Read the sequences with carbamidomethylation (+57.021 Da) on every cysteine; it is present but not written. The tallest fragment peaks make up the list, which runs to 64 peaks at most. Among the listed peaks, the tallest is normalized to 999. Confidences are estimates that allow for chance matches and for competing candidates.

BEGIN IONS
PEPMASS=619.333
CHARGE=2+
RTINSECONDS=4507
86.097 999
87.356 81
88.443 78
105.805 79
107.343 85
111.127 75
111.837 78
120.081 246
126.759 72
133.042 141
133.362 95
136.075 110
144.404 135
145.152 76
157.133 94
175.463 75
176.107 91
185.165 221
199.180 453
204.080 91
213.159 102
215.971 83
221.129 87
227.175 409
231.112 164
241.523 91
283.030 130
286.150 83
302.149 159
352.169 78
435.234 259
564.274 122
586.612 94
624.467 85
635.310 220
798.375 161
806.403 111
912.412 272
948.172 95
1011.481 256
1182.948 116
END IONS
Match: LLVNYAEPYR [99%]
Theoretical neutral mass: 1236.6503 Da | Share of listed intensity explained: 55% | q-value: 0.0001 | Taxon: Sparus aurata | Stretches of unproven order: P8-R10
Fragment assignments: 86.097 Imm-L/I, 199.180 a2, 227.175 b2, 912.412 y7, 435.234 y3, 1011.481 y8, 185.165 int. LV-CO, 635.310 y5, 798.375 y6, 564.274 y4, 136.075 Imm-Y, 213.159 int. LV

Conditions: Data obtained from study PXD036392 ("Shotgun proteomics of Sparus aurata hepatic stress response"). Derived from Sparus aurata. Sample details: material: liver; trial: net handling; time: 45 days. Proteins were digested with trypsin. Measurements were performed with Q Exactive as the instrument.